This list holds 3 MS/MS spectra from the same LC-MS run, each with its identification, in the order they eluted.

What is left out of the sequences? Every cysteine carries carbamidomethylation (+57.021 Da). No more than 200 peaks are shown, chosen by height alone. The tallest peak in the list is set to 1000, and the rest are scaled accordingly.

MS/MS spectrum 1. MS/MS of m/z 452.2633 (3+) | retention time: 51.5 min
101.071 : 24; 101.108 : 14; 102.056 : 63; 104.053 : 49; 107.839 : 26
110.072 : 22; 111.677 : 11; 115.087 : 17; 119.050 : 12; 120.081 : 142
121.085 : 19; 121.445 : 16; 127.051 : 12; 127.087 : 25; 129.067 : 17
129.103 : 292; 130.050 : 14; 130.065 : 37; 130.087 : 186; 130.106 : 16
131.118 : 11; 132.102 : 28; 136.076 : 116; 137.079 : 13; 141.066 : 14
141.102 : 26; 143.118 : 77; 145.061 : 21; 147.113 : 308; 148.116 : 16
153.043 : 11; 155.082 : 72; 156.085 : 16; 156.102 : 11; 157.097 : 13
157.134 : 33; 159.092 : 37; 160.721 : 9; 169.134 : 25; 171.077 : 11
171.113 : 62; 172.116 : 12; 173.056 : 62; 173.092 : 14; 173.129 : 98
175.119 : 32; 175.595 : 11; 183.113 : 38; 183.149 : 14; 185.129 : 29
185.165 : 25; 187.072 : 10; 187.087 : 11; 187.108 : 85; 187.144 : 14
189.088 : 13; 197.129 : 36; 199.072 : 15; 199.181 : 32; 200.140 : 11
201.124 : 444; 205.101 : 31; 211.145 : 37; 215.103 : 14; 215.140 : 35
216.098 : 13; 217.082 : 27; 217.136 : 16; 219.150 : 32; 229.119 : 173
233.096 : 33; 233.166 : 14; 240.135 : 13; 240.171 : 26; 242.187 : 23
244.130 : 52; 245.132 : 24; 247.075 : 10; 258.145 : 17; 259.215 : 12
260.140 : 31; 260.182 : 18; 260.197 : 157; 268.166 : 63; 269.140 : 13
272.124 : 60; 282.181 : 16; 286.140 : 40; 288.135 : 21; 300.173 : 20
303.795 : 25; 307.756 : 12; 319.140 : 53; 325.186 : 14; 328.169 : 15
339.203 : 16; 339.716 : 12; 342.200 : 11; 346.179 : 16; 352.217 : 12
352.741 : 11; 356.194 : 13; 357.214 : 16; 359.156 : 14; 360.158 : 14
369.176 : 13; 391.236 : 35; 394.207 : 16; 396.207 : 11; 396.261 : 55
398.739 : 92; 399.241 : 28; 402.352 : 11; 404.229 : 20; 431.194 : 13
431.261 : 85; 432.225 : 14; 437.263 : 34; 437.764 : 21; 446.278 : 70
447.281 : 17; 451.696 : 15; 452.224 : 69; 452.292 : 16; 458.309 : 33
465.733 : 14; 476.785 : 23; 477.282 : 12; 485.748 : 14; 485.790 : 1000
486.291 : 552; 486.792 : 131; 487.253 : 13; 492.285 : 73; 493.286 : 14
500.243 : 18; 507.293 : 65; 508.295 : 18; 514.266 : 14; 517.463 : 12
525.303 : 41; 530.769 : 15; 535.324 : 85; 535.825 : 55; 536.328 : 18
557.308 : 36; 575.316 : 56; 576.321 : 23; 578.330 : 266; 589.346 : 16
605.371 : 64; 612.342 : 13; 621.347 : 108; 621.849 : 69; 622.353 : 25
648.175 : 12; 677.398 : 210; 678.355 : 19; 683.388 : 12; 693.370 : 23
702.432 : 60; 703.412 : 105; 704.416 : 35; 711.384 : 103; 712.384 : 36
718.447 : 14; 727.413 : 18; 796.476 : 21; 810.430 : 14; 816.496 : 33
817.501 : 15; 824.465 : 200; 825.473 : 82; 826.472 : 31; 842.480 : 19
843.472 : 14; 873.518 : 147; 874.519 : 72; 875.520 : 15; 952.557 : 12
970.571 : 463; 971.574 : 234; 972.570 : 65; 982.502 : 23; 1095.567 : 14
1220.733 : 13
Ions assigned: 147.113 y1; 260.197 y2; 446.278 y3; 575.316 y4; 703.412 y5; 816.496 y6; 873.518 y7; 437.263 y7++; 970.571 y8; 485.790 y8++; 157.097 b2; 272.124 b3; 130.087 y1-NH3; 242.187 y2-H2O; 557.308 y4-H2O; 952.557 y8-H2O; 476.785 y8-H2O++; 129.103 a2; 244.130 a3; 127.087 PG-CO internal; 143.118 GI-CO internal; 145.061 GD-CO internal; 155.082 PG internal; 171.113 GI internal; 173.056 GD internal; 183.149 IP-CO internal; 201.124 DI-CO internal; 211.145 IP internal; 229.119 DI internal; 240.135 KE-H2O internal; 258.145 KE internal; 268.166 IPG internal; 286.140 GDI internal; 300.173 WI internal; 396.261 PGIK internal; 525.303 PGIKE internal; 711.384 PGIKEW internal; 101.108 imm(K); 102.056 imm(E); 159.092 imm(W); 148.116 y1 13C; 156.085 PG internal 13C; 172.116 GI internal 13C; 437.764 y7++ 13C; 447.281 y3 13C; 477.282 y8-H2O++ 13C; 486.291 y8++ 13C; 486.792 y8++ 13C2; 576.321 y4 13C; 704.416 y5 13C; 712.384 PGIKEW internal 13C; 817.501 y6 13C; 874.519 y7 13C; 875.520 y7 13C2; 971.574 y8 13C; 972.570 y8 13C2
Interpretation: VGDIPGIKEWIK (almost certain, 99%)
Likely also present: KDDKVGASESALLTMLK (4+), giving 359.156 b3; 391.236 y3; 487.253 b4; 492.285 y4; 605.371 y5

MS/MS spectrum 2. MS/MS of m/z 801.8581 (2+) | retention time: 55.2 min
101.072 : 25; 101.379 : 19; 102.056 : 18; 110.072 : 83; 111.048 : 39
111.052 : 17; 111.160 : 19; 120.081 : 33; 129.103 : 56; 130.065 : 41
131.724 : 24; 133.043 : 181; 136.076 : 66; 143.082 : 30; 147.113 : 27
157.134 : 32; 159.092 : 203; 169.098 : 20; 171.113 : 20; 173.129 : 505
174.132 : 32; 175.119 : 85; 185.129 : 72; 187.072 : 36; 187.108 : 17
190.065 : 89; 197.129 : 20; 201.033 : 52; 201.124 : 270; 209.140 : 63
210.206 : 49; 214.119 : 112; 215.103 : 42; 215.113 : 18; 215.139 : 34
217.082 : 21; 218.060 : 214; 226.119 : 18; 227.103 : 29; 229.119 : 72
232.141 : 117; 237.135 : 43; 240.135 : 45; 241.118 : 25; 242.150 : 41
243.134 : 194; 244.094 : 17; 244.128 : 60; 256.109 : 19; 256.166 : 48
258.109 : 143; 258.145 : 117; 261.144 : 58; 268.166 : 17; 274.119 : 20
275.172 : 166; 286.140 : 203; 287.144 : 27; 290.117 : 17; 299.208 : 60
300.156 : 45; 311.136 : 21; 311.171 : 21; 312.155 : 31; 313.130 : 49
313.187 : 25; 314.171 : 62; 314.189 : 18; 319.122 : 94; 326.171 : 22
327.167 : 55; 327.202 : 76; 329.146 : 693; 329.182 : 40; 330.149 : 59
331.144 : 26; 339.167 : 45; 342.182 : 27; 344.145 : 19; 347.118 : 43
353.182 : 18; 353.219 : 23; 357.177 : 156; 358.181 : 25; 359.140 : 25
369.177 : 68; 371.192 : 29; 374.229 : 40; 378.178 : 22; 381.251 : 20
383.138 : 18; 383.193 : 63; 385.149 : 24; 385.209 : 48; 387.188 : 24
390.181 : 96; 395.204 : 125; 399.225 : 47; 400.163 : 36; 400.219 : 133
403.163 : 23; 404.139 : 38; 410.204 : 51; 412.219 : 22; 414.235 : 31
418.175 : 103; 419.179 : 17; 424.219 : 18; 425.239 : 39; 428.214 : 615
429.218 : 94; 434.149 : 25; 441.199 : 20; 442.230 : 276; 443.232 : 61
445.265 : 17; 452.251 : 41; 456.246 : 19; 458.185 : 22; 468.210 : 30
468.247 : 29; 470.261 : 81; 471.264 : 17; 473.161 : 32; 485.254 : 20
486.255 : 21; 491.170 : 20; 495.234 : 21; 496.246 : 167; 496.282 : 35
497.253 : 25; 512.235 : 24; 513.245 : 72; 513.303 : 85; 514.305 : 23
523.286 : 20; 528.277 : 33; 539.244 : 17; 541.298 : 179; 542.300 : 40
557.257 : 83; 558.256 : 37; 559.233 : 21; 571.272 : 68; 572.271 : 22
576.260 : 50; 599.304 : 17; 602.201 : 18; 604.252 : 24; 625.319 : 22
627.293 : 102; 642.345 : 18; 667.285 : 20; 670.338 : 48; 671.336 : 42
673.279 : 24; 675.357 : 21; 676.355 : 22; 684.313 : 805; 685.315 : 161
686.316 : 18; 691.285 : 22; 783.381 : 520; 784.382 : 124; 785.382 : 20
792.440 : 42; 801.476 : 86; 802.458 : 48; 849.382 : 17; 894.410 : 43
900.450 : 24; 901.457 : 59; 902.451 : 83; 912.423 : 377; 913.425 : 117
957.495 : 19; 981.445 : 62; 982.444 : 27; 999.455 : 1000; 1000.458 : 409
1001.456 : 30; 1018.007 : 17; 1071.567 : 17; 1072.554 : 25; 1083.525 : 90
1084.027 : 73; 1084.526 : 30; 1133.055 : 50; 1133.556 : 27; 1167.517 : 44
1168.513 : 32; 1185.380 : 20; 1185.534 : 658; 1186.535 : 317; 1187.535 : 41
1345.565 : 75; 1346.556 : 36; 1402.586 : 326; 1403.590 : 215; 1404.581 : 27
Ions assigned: 175.119 y1; 232.141 y2; 395.204 y3; 496.246 y4; 627.293 y5; 684.313 y6; 783.381 y7; 912.423 y8; 999.455 y9; 1185.534 y10; 1345.565 y11; 1402.586 y12; 201.124 b2; 258.145 b3; 418.175 b4; 604.252 b5; 691.285 b6; 215.113 y2-NH3; 378.178 y3-NH3; 667.285 y6-NH3; 383.193 y7-H2O++; 894.410 y8-H2O; 981.445 y9-H2O; 1167.517 y10-H2O; 240.135 b3-H2O; 400.163 b4-H2O; 173.129 a2; 390.181 a4; 576.260 a5; 171.113 LG internal; 190.065 GC-CO internal; 217.082 SE internal; 218.060 GC internal; 229.119 EV internal; 256.109 WS-H2O internal; 274.119 WS internal; 286.140 EVG internal; 290.117 GMT internal; 319.122 CW-CO internal; 331.144 LGC internal; 347.118 CW internal; 385.149 WSE-H2O internal; 403.163 WSE internal; 404.139 GCW internal; 434.149 CWS internal; 491.170 GCWS internal; 102.056 imm(E); 133.043 imm(C(cam)); 136.076 imm(Y); 159.092 imm(W); 174.132 a2 13C; 287.144 EVG internal 13C; 419.179 b4 13C; 497.253 y4 13C; 685.315 y6 13C; 686.316 y6 13C2; 784.382 y7 13C; 785.382 y7 13C2; 913.425 y8 13C; 982.444 y9-H2O 13C; 1000.458 y9 13C; 1001.456 y9 13C2; 1168.513 y10-H2O 13C; 1186.535 y10 13C; 1187.535 y10 13C2; 1403.590 y12 13C; 1404.581 y12 13C2
Interpretation: SLGCWSEVGMTYGR (almost certain, 99%)

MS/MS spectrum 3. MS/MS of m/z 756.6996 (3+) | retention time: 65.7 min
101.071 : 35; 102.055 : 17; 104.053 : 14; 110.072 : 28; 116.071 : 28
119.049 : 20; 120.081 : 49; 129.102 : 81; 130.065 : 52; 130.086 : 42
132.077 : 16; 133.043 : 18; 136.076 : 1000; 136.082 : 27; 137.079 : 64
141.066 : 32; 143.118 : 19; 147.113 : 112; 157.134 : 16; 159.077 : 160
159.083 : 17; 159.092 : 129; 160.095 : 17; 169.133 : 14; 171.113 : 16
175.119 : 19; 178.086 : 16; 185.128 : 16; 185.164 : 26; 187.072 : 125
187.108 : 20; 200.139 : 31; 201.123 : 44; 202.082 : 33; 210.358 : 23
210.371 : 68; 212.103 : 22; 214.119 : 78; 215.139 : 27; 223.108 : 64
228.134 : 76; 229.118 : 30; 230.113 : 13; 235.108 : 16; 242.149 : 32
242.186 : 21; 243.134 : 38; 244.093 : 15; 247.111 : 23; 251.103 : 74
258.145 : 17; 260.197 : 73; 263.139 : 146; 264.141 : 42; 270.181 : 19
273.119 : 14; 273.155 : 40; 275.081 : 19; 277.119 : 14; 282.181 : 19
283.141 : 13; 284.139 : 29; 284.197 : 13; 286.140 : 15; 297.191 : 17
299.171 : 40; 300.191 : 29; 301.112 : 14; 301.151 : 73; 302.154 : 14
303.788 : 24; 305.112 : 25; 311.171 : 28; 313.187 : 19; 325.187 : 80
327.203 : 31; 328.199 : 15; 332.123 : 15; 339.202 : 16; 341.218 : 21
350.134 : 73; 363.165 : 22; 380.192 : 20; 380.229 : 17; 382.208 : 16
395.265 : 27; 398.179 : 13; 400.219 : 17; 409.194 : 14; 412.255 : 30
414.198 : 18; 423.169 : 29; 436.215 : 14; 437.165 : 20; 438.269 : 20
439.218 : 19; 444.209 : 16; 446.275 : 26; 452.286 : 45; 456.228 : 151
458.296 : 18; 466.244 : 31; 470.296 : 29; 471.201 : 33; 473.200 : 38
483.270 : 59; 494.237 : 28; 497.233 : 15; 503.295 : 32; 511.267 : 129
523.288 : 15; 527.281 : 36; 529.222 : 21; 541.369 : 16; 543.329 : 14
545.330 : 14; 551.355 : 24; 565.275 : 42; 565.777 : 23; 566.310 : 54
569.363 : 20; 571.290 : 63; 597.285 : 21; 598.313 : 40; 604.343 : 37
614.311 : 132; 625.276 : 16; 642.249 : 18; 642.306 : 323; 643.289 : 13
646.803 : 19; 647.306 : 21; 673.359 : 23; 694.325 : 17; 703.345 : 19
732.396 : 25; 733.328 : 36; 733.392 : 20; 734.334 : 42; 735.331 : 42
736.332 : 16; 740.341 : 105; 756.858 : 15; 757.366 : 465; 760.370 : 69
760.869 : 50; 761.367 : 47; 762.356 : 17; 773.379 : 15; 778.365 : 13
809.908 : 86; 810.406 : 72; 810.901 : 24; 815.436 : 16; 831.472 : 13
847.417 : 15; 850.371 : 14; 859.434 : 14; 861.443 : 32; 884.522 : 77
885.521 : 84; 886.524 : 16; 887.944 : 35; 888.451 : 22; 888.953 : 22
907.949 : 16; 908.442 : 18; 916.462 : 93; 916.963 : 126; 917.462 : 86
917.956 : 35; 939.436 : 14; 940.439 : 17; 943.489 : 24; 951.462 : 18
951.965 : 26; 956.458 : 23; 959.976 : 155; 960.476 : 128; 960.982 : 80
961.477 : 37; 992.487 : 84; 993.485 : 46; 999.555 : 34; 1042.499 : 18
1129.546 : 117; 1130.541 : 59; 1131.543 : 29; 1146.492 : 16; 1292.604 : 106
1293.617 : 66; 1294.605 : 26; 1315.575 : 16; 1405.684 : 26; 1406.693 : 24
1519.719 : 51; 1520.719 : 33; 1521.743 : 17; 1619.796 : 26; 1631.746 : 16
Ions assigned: 147.113 y1; 260.197 y2; 446.275 y3; 503.295 y4; 604.343 y5; 861.443 y7; 992.487 y8; 1129.546 y9; 565.275 y9++; 1292.604 y10; 646.803 y10++; 1405.684 y11; 703.345 y11++; 1519.719 y12; 760.370 y12++; 809.908 y13++; 859.434 y14++; 887.944 y15++; 916.462 y16++; 959.976 y17++; 187.072 b2; 350.134 b3; 437.165 b4; 129.102 y1-H2O; 130.086 y1-NH3; 242.186 y2-H2O; 907.949 y16-NH3++; 951.462 y17-NH3++; 332.123 b3-H2O; 159.077 a2; 200.139 NL-CO internal; 202.082 SGG internal; 214.119 VN internal; 223.108 YS-CO internal; 228.134 NL internal; 235.108 AY internal; 251.103 YS internal; 301.151 SGGV internal; 313.187 VVN internal; 327.203 VNL internal; 101.071 imm(Q); 102.055 imm(E); 104.053 imm(M); 110.072 imm(H); 136.076 imm(Y); 159.092 imm(W); 137.079 imm(Y) 13C; 160.095 imm(W) 13C; 302.154 SGGV internal 13C; 565.777 y9++ 13C; 647.306 y10++ 13C; 760.869 y12++ 13C; 761.367 y12++ 13C2; 810.406 y13++ 13C; 810.901 y13++ 13C2; 888.451 y15++ 13C; 888.953 y15++ 13C2; 908.442 y16-NH3++ 13C; 916.963 y16++ 13C; 917.462 y16++ 13C2; 917.956 y16++ 13C3; 951.965 y17-NH3++ 13C; 960.476 y17++ 13C; 960.982 y17++ 13C2; 961.477 y17++ 13C3; 993.485 y8 13C; 1130.541 y9 13C; 1131.543 y9 13C2; 1293.617 y10 13C; 1406.693 y11 13C; 1520.719 y12 13C
Interpretation: DAYSGGVVNLYHMQETGWIK (almost certain, 99%)

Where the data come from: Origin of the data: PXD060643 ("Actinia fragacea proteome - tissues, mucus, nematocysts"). The sample was prepared from Actinia fragacea. Protein cleavage by trypsin. The instrument was Q Exactive HF, and the fragmentation method was HCD.